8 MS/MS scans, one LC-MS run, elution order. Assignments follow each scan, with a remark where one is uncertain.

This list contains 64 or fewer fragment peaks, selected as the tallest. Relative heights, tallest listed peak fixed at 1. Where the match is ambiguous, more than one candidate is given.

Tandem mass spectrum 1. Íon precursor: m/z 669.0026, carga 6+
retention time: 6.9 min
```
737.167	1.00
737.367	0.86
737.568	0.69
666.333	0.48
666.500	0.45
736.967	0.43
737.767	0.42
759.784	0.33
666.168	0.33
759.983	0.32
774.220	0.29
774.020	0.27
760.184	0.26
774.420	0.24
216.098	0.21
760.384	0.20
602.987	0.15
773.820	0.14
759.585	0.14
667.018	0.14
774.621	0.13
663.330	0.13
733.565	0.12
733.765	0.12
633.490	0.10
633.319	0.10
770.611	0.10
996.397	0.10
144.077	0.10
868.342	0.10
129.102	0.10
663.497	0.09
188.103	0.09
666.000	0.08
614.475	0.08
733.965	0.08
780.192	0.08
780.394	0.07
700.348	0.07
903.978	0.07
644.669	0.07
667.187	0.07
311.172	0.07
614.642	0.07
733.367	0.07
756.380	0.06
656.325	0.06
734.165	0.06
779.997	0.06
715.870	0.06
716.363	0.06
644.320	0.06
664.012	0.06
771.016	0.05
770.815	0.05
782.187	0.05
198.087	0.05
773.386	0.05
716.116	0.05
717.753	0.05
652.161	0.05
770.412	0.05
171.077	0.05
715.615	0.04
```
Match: no peptide assigned
Observed mass: 4007.972 Da

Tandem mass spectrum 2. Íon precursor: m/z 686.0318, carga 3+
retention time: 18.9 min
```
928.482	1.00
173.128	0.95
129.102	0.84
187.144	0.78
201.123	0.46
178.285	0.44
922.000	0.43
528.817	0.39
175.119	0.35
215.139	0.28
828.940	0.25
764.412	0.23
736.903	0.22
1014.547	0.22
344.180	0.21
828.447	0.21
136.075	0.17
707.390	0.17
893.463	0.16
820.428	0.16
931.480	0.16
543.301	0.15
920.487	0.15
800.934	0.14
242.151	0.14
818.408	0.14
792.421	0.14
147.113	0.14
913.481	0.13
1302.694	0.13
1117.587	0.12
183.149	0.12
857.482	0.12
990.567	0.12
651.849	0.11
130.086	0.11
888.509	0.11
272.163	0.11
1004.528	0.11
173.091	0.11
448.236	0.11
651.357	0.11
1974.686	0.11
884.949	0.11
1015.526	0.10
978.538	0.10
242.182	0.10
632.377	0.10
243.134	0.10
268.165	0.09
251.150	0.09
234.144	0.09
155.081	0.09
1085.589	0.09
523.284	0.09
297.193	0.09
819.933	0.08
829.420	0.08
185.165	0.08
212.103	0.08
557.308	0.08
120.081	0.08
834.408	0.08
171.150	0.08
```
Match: TVAEQNLEDTRQQLLAAR
Assignment confidence: 0.90
Precursor error: +1.3 ppm
Backbone bonds with an ion: 7 of 17
Protein: Golgin subfamily A member 1 (Golga1, Q9CW79)
Protein positions: 325-342
Observed mass: 2055.074 Da
Labelled peaks: {"173.128": "a2", "175.119": "y1", "201.123": "b2", "272.163": "b3", "528.817": "y9^2+", "707.390": "y12^2+", "764.412": "y13^2+", "819.933": "y14-NH3^2+", "820.428": "y14-NH3^2+ isotope", "828.447": "y14^2+", "928.482": "y16^2+"}

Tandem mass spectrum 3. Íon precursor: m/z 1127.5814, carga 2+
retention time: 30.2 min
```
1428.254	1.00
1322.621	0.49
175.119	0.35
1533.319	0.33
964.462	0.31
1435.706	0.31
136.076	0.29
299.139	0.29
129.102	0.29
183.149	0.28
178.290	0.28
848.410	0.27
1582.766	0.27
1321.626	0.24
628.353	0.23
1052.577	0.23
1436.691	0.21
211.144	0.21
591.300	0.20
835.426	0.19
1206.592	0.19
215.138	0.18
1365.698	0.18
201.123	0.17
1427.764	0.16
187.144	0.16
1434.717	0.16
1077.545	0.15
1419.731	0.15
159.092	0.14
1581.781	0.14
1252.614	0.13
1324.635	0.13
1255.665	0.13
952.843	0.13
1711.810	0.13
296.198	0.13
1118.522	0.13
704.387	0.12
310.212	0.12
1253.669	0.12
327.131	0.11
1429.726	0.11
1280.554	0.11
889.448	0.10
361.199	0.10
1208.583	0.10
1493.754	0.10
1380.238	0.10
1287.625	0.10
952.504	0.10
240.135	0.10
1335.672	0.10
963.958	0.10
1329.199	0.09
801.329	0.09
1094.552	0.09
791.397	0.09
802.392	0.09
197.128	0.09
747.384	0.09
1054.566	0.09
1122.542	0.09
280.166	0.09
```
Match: unknown
Observed mass: 2253.148 Da

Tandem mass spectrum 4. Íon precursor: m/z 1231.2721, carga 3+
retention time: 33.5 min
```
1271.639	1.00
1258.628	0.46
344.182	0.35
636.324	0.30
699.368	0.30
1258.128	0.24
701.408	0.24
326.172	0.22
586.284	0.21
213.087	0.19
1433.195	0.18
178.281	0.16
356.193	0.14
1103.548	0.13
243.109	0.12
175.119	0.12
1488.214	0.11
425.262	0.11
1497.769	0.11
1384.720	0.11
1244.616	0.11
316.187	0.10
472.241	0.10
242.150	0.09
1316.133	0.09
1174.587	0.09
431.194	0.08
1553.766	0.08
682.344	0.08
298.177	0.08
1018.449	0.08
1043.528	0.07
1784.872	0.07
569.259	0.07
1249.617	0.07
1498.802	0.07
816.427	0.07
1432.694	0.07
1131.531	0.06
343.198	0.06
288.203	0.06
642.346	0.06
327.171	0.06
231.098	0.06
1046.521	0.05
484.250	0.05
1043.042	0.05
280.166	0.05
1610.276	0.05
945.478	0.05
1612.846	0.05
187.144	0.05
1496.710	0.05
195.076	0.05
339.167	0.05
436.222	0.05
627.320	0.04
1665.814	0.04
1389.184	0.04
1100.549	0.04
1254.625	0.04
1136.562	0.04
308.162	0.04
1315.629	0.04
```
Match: no peptide assigned
Observed mass: 3690.794 Da

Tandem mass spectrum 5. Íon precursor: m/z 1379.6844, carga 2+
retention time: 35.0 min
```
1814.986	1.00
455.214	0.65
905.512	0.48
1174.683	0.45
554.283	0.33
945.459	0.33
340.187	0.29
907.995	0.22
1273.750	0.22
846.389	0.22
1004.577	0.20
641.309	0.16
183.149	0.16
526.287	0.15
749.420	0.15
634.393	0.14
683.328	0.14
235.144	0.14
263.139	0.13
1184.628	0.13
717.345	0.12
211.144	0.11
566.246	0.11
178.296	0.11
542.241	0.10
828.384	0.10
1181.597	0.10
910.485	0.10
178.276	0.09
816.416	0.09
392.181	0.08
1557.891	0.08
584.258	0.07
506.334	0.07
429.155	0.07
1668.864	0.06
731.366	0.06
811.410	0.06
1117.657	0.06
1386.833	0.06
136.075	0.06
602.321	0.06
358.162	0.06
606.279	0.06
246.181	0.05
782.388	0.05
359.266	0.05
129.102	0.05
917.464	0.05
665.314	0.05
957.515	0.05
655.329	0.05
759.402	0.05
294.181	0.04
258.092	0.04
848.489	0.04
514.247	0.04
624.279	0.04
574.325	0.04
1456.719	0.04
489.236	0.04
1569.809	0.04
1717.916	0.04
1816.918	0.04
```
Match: no peptide assigned
Observed mass: 2757.354 Da

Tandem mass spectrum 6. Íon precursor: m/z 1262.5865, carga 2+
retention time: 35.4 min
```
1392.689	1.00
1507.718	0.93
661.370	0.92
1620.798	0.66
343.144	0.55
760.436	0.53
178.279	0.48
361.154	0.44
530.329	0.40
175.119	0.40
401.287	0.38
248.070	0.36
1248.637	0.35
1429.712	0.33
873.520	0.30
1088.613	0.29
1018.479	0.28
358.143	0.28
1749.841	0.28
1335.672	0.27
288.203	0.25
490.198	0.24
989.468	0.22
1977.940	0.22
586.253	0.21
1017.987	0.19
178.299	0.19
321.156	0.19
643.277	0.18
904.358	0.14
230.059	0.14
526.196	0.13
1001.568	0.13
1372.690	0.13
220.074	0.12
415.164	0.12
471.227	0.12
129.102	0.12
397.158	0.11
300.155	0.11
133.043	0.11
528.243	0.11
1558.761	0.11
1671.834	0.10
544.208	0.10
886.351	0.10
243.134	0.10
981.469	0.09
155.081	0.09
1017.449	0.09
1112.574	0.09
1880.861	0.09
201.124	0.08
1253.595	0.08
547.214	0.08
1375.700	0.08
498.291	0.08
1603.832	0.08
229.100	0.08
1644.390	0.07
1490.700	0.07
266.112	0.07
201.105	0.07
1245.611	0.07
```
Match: unknown
Observed mass: 2523.158 Da

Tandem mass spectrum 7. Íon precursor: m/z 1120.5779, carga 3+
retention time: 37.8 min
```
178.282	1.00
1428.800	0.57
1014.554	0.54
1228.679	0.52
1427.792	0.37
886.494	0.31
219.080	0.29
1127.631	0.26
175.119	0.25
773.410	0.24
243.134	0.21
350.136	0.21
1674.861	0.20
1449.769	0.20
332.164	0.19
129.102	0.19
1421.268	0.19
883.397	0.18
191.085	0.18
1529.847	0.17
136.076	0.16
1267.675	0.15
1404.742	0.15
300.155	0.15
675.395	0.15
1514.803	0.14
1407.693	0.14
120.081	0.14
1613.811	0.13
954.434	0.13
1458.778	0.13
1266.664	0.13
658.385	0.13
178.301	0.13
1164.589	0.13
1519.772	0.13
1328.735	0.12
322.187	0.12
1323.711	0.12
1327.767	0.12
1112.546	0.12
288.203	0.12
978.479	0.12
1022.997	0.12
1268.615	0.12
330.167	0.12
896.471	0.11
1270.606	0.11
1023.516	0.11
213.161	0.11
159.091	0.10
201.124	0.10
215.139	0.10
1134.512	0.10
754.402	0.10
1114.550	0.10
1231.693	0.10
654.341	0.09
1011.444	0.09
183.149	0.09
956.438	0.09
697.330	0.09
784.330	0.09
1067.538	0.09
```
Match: unknown
Observed mass: 3358.712 Da

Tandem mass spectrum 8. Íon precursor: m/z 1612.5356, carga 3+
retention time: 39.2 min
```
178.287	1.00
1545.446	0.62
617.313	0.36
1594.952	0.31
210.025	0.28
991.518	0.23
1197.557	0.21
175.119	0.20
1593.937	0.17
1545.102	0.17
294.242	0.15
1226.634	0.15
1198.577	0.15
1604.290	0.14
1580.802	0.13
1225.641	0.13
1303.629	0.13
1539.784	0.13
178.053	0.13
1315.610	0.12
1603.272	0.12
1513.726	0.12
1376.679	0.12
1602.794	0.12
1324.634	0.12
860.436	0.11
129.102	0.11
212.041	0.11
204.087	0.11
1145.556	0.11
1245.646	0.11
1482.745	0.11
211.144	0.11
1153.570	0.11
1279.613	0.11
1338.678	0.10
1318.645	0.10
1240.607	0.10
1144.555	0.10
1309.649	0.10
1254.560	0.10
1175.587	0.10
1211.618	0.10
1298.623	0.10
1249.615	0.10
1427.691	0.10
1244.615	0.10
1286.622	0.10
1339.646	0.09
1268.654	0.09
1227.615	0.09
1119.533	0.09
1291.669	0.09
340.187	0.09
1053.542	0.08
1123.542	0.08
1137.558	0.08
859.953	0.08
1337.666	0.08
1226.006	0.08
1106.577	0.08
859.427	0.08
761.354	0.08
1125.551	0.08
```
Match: no reliable match
Observed mass: 4834.585 Da

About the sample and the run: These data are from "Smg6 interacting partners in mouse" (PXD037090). The sample analysed here came from Mus musculus. The study asks how the NMD endonuclease SMG6 acts in male germ cells and whether it links to the chromatoid body and the piRNA pathway. Testis lysates from adult mice were immunoprecipitated with anti-SMG6, anti-SMG7 or rabbit IgG control, and the bound proteins were identified by mass spectrometry. Adult mouse testis lysate in nondenaturing buffer; IP with anti-SMG6, anti-SMG7 or rabbit IgG on Dynabeads Protein G; washed; nanoLC (C18, 30 min gradient) Orbitrap MS with HCD data-dependent acquisition. Conditions of this sample: material: chromatoid body from testis; genotype: control (Smg6 floxed, Ngn3-Cre negative); extract: DDX4 immunoprecipitation (chromatoid body isolation). Proteolysis was carried out with trypsin. Fragmentation: HCD; instrument: LTQ Orbitrap Elite.